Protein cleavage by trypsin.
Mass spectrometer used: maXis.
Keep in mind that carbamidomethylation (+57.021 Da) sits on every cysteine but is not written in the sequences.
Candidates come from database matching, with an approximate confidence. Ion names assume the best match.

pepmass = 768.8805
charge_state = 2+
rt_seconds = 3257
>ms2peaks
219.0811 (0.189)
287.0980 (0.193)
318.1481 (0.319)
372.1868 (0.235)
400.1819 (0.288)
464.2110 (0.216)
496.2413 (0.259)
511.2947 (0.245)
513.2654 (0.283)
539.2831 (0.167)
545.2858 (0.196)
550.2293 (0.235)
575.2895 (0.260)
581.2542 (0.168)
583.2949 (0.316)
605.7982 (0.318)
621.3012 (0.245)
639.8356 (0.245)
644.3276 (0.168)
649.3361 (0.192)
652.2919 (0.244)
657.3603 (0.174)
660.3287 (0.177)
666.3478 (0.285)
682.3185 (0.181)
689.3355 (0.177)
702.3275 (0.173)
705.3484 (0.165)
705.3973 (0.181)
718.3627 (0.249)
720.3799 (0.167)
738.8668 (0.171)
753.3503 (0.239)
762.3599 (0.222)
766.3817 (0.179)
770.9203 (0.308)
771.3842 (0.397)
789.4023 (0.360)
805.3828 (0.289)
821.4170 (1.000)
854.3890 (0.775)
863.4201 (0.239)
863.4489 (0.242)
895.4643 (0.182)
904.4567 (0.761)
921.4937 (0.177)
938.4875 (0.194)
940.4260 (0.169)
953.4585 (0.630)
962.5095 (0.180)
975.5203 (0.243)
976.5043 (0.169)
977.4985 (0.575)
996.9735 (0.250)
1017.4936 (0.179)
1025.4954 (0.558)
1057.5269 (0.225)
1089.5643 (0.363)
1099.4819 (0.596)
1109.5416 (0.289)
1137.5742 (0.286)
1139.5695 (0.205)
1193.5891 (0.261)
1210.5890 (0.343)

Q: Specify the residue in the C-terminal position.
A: K, that is, lysine.

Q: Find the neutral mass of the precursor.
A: Using (m/z − 1.00728) × 2, the mass is 1535.746 Da.

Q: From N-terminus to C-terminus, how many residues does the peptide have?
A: The peptide is 15 residues long.

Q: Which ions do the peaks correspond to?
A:
581.25 y5
652.29 y6
854.39 y8
953.46 y9
1137.57 y11
287.10 b3
400.18 b4
513.27 b5
496.24 b5-NH3
666.35 b7-NH3
938.49 b10-H2O
372.19 a4

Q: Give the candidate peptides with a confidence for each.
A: DGNLLAVTTADN[Deamidated]GFK - 0.85 / another sequence or form - 0.15

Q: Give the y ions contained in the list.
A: y5, y6, y8, y9 and y11.